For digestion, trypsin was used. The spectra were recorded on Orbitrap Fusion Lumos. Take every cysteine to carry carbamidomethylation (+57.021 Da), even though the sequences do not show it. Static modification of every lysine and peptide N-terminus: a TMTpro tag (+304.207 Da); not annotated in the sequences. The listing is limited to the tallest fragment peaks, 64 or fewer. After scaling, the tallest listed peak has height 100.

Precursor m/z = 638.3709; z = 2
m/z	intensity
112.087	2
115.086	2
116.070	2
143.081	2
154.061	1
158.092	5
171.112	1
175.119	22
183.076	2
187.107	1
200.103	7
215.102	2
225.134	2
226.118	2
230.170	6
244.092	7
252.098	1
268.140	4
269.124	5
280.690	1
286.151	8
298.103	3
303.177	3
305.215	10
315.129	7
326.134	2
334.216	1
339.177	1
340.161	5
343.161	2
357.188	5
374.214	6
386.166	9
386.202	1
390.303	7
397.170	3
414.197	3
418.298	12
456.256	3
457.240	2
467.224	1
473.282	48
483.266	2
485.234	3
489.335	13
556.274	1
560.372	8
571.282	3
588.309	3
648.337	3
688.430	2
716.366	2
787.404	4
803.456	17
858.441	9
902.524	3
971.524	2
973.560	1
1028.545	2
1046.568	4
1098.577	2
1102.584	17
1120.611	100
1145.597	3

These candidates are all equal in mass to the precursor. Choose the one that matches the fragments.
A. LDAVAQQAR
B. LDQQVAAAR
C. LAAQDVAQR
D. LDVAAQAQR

Final answer: C, LAAQDVAQR. b and y ions with a match: 5 for A, 3 for B, 15 for C and 7 for D.

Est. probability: 99%
Interpreted peaks: y4 = 473.282, y1 = 175.119, b5 = 803.456, b2 = 489.335, b1 = 418.298, tag ion = 305.215, internal-AAQD = 386.166, y8 = 858.441, y2-NH3 = 286.151, b3 = 560.372, internal-AQ = 200.103, internal-QD = 244.092, internal-AQD = 315.129, a1 = 390.303, y3 = 374.214, y1-NH3 = 158.092, y3-NH3 = 357.188, y7 = 787.404, y2 = 303.177, b6 = 902.524, internal-AQDV = 414.197, y4-NH3 = 456.256, y5 = 588.309, y5-NH3 = 571.282, internal-QDV = 343.161, y6 = 716.366, b4 = 688.430, internal-AA-CO = 115.086, internal-DV = 215.102, immonium R-NH3 = 112.087, internal-AA = 143.081, internal-VA = 171.112, b7 = 973.560, internal-DV-CO = 187.107